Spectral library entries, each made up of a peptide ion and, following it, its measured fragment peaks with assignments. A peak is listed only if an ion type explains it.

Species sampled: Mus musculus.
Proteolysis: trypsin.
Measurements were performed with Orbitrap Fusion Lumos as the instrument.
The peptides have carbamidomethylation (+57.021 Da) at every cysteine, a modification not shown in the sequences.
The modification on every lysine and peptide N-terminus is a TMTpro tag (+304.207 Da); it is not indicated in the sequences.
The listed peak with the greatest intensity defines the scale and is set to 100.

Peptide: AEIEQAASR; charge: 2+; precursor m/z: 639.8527
112.087,14 [immonium R-NH3];158.092,31 [y1-NH3]
175.118,100 [y1];245.124,24 [y2-NH3]
262.150,17 [y2];305.214,22 [cleaved tag]
316.161,17 [y3-NH3];333.188,17 [y3]
371.192,11 [int(IEQ)];376.251,27 [b1]
404.225,26 [y4];505.293,78 [b2]
514.273,11 [y5-H2O];515.257,15 [y5-NH3]
532.283,74 [y5];618.377,69 [b3]
661.325,18 [y6];747.419,63 [b4]
774.409,53 [y7];875.478,26 [b5]
903.451,23 [y8]
ID confidence: 99%